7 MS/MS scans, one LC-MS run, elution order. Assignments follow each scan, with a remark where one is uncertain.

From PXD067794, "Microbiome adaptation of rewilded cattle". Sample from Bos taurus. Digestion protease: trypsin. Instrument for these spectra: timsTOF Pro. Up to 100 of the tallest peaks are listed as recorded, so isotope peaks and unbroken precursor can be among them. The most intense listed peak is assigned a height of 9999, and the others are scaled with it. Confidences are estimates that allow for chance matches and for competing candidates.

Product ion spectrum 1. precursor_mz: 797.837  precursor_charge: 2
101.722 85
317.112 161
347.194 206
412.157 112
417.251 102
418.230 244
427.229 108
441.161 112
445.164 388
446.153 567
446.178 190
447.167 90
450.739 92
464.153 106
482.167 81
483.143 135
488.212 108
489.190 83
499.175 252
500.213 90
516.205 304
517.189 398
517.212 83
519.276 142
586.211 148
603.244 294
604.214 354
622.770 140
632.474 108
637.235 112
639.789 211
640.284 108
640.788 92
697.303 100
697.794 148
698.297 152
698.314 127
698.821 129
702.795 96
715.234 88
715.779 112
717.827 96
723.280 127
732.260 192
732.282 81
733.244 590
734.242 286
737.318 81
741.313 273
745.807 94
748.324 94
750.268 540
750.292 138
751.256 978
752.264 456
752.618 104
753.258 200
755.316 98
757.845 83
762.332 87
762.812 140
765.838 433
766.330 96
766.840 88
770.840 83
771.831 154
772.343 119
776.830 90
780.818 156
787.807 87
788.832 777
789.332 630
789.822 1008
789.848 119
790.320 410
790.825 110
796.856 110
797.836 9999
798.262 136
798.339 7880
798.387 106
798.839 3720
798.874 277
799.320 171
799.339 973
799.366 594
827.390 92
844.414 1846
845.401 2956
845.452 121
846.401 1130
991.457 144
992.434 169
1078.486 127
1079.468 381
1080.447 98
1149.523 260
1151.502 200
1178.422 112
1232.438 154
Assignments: {"317.112": "b(3)", "347.194": "y(3)", "418.230": "y(4)", "445.164": "b(4)", "488.212": "y(9)-NH3 2+", "499.175": "b(5)-NH3", "516.205": "b(5)", "517.212": "b(5) iso1", "519.276": "y(5)", "586.211": "b(6)-NH3", "603.244": "b(6)", "639.789": "y(12) 2+", "640.284": "y(12) 2+ iso1", "640.788": "y(12) 2+ iso2", "697.303": "y(13) 2+", "732.260": "b(7)-H2O", "733.244": "b(7)-NH3", "734.242": "b(7)-NH3 iso1", "750.268": "b(7)", "765.838": "precursor-CH4SO 2+", "788.832": "precursor-H2O 2+", "789.332": "precursor-H2O 2+ iso1", "797.836": "precursor 2+", "798.339": "precursor 2+ iso1", "798.839": "precursor 2+ iso2", "799.339": "precursor 2+ iso3", "827.390": "y(8)-H2O", "845.401": "y(8)", "846.401": "y(8) iso1", "992.434": "y(9)", "1079.468": "y(10)"}
Proposed sequence: NSDQASM[+15.9949]PDNTAAQ[+0.9840]K
How sure: 35%
Precursor neutral mass: 1593.659 Da

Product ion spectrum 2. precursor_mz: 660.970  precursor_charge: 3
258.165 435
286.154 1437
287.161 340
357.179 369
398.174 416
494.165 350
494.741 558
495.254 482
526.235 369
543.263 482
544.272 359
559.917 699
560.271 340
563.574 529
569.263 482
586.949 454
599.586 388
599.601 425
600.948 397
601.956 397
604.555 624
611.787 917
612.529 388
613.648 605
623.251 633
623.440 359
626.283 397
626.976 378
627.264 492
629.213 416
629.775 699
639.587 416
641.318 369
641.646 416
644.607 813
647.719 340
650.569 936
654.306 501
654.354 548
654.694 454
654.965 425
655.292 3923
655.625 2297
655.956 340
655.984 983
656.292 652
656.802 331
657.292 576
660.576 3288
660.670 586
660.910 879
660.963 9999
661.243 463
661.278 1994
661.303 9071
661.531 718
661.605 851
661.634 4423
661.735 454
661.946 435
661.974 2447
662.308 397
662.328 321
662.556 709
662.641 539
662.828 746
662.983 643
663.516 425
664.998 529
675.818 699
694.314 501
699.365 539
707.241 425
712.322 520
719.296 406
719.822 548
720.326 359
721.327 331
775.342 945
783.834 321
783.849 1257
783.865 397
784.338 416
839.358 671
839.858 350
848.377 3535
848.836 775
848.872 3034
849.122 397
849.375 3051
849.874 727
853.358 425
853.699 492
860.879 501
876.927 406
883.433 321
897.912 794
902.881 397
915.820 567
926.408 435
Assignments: {"258.165": "a(2)", "286.154": "b(2)", "526.235": "b(4)-NH3", "543.263": "b(4)", "569.263": "y(8)-H2O 2+", "654.965": "precursor-H2O 3+", "655.292": "y(10) 2+", "660.963": "precursor 3+", "719.822": "y(11) 2+", "720.326": "y(11) 2+ iso1", "775.342": "y(12)-NH3 2+", "783.849": "y(12) 2+", "839.358": "y(13)-H2O 2+", "839.858": "y(13)-H2O 2+ iso1", "848.377": "y(13) 2+", "848.872": "y(13) 2+ iso1", "849.375": "y(13) 2+ iso2", "849.874": "y(13) 2+ iso3", "853.358": "b(13) 2+", "897.912": "y(14) 2+"}
Proposed sequence: WVEQEGPEYW[+15.9949]DRNTR
How sure: 65%
Precursor neutral mass: 1979.888 Da

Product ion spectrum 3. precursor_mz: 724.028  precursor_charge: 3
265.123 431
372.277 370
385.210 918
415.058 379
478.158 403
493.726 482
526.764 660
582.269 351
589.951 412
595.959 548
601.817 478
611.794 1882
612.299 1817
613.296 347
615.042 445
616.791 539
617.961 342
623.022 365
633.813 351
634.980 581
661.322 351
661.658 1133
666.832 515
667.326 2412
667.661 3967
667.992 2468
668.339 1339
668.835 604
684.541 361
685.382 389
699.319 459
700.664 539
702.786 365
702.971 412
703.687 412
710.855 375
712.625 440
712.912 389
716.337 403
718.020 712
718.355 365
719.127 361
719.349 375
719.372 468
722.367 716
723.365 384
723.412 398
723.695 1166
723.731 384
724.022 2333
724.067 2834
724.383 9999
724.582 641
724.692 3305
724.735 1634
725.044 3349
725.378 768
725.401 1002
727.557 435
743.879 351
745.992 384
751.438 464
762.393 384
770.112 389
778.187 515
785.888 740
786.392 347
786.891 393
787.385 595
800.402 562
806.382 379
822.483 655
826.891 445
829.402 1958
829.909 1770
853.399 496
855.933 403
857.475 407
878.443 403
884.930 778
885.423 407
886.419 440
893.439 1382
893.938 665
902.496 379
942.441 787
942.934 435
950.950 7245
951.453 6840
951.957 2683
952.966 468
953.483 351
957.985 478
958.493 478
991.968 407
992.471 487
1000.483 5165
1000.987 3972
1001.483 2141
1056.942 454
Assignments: {"385.210": "b(4)", "667.326": "y(17) 3+", "667.661": "y(17) 3+ iso1", "667.992": "y(17) 3+ iso2", "718.020": "precursor-H2O 3+", "718.355": "precursor-H2O 3+ iso1", "751.438": "y(6)", "785.888": "y(13) 2+", "786.392": "y(13) 2+ iso1", "786.891": "y(13) 2+ iso2", "822.483": "y(7)", "829.402": "y(14) 2+", "829.909": "y(14) 2+ iso1", "884.930": "y(15)-NH3 2+", "893.439": "y(15) 2+", "893.938": "y(15) 2+ iso1", "942.441": "y(16)-NH3 2+", "942.934": "y(16)-NH3 2+ iso1", "950.950": "y(16) 2+", "951.453": "y(16) 2+ iso1", "951.957": "y(16) 2+ iso2", "991.968": "y(17)-NH3 2+", "992.471": "y(17)-NH3 2+ iso1", "1000.483": "y(17) 2+", "1000.987": "y(17) 2+ iso1", "1001.483": "y(17) 2+ iso2"}
Proposed sequence: GIVDQSQQ[+0.9840]AYQEAFEISKK
How sure: 30%
Next best: GIVDQSQ[+0.9840]QAYQEAFEISKK 30%; GIVDQSQQAYQ[+0.9840]EAFEISKK 25%
From protein: 14-3-3 protein zeta/delta (YWHAZ, P63103)
Precursor neutral mass: 2169.062 Da

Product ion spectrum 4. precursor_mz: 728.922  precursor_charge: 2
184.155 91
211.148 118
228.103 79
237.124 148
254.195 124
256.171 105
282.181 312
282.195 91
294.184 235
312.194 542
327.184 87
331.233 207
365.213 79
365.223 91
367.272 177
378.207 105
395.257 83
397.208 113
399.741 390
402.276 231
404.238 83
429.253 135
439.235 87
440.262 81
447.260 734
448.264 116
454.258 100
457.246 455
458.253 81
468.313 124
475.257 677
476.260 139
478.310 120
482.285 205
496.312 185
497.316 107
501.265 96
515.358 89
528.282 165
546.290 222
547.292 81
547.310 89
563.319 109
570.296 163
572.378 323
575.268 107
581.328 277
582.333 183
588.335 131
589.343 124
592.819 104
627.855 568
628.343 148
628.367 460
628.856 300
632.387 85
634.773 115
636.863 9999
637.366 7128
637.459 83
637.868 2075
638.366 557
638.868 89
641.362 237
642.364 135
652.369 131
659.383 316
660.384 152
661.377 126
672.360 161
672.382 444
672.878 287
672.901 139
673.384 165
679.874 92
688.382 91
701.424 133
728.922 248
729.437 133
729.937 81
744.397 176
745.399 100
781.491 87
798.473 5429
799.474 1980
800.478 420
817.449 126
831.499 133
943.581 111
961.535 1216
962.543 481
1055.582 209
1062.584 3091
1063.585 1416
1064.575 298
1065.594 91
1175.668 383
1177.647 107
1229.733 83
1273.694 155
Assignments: {"282.181": "b(3)", "312.194": "int PIT", "331.233": "y(3)", "397.208": "int PQ[+0.9840]GL", "399.741": "y(8) 2+", "402.276": "y(4)", "475.257": "int PITY", "476.260": "int PITY iso1", "496.312": "b(5)", "497.316": "b(5) iso1", "515.358": "y(5)", "572.378": "y(6)", "581.328": "int PQ[+0.9840]GLAL", "582.333": "int PQ[+0.9840]GLAL iso1", "588.335": "y(11) 2+", "627.855": "y(12)-H2O 2+", "628.343": "y(12)-NH3 2+", "636.863": "y(12) 2+", "637.366": "y(12) 2+ iso1", "637.868": "y(12) 2+ iso2", "638.366": "y(12) 2+ iso3", "641.362": "b(6)-H2O", "642.364": "b(6)-H2O iso1", "659.383": "b(6)", "660.384": "b(6) iso1", "672.382": "y(13) 2+", "672.878": "y(13) 2+ iso1", "673.384": "y(13) 2+ iso2", "701.424": "y(7)", "728.922": "precursor 2+", "798.473": "y(8)", "799.474": "y(8) iso1", "800.478": "y(8) iso2", "961.535": "y(9)", "962.543": "y(9) iso1", "1055.582": "b(10)", "1062.584": "y(10)", "1063.585": "y(10) iso1", "1175.668": "y(11)"}
Proposed sequence: LAPITYPQ[+0.9840]GLALAK
How sure: 99%
PTMs: deamidation on Q8
Molecular formula: C69H113N15O19
From protein: Ras-related C3 botulinum toxin substrate 2 (RAC2, Q9TU25)
Precursor neutral mass: 1455.829 Da
Stretches of unproven order: L12-K14

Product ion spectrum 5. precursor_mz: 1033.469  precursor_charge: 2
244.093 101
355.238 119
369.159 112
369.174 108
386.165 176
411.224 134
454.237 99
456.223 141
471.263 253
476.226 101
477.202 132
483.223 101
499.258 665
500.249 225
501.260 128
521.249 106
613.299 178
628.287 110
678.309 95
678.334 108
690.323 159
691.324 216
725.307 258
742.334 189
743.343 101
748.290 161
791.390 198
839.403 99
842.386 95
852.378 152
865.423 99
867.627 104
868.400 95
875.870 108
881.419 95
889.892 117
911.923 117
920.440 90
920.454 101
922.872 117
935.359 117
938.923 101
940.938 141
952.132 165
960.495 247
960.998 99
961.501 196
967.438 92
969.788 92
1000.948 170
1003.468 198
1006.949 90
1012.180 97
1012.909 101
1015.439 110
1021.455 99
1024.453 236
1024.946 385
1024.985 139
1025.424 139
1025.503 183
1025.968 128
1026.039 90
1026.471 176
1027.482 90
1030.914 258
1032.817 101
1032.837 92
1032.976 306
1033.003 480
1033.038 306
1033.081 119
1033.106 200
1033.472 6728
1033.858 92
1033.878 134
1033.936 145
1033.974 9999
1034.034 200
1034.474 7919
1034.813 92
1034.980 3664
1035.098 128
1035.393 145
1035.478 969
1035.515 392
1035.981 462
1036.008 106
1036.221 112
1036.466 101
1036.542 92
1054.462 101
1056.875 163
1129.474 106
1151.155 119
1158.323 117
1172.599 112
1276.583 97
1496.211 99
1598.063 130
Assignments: -
Proposed sequence: no peptide assigned
Precursor neutral mass: 2064.923 Da

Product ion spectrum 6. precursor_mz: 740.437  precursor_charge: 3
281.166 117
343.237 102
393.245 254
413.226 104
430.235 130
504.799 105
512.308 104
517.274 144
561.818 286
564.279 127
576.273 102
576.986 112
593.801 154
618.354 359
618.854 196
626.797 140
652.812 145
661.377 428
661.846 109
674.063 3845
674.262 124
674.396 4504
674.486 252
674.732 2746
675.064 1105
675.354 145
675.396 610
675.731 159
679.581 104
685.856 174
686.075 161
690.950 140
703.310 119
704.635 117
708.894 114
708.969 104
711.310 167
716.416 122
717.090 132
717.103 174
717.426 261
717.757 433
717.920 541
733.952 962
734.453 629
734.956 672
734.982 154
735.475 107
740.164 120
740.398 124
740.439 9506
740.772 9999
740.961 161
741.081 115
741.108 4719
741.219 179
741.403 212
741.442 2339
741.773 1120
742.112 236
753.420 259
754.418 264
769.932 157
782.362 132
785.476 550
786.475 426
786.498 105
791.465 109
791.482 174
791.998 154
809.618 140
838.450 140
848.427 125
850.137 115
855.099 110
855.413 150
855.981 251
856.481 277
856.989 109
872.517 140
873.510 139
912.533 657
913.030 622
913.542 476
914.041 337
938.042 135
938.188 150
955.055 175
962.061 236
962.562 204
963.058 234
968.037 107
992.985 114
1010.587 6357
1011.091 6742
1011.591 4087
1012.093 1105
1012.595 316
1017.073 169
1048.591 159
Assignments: {"393.245": "y(7) 2+", "661.377": "b(12) 2+", "674.063": "y(18) 3+", "674.396": "y(18) 3+ iso1", "674.732": "y(18) 3+ iso2", "675.064": "y(18) 3+ iso3", "717.920": "b(13) 2+", "733.952": "y(13) 2+", "734.453": "y(13) 2+ iso1", "734.956": "y(13) 2+ iso2", "740.439": "precursor 3+", "740.772": "precursor 3+ iso1", "741.108": "precursor 3+ iso2", "741.442": "precursor 3+ iso3", "753.420": "b(7)", "785.476": "y(7)", "786.475": "y(7) iso1", "791.465": "y(14) 2+", "855.981": "y(15) 2+", "856.481": "y(15) 2+ iso1", "856.989": "y(15) 2+ iso2", "872.517": "b(16) 2+", "912.533": "y(16) 2+", "913.030": "y(16) 2+ iso1", "962.061": "y(17) 2+", "962.562": "y(17) 2+ iso1", "963.058": "y(17) 2+ iso2", "1010.587": "y(18) 2+", "1011.091": "y(18) 2+ iso1", "1011.591": "y(18) 2+ iso2", "1012.093": "y(18) 2+ iso3"}
Proposed sequence: AKPVLEDLRQ[+0.9840]GLLPVLESLK
How sure: 95%
PTMs: deamidation on Q10
Molecular formula: C101H175N25O30
From protein: Apolipoprotein A-I (APOA1, P15497)
Precursor neutral mass: 2218.289 Da
Stretches of unproven order: A1-K2, L8-L12, P14-L16, E17-K20

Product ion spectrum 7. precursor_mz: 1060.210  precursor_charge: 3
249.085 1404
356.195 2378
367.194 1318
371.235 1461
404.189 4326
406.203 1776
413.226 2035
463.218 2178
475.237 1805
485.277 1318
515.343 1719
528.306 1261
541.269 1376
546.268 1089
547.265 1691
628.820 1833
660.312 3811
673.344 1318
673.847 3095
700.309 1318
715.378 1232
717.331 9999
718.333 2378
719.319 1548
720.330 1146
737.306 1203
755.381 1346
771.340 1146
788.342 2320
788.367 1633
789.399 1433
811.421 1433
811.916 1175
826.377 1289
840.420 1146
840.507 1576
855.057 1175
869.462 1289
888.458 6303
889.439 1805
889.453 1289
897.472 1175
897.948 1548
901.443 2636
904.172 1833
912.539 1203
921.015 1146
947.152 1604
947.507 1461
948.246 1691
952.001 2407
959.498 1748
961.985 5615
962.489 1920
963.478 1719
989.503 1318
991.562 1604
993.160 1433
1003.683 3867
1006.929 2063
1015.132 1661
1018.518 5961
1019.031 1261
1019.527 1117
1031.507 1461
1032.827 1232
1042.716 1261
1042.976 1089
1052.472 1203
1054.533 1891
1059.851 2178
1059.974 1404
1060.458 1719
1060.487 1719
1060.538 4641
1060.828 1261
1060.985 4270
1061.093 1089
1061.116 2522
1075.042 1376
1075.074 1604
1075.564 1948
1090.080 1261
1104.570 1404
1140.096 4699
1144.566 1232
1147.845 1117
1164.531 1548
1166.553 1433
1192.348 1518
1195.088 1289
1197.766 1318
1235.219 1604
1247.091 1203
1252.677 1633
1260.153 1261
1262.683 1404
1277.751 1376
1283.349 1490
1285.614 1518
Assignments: {"356.195": "b(5)", "404.189": "y(3)", "475.237": "y(4)", "546.268": "y(5)", "660.312": "y(6)", "700.309": "y(7)-NH3", "715.378": "b(8)", "717.331": "y(7)", "718.333": "y(7) iso1", "771.340": "y(8)-NH3", "788.367": "y(8)", "901.443": "y(9)", "1054.533": "precursor-NH3 3+"}
Proposed sequence: VGAGAPVYM[+15.9949]AAVLEYLTAEILELAGNAARDN
How sure: 90%
PTMs: oxidation on M9
Molecular formula: C140H224N36O46S
Precursor neutral mass: 3177.608 Da
Termini: one end was not made by the enzyme
Stretches of unproven order: V1-A5, P6-Y8, M9-E22, R29-N31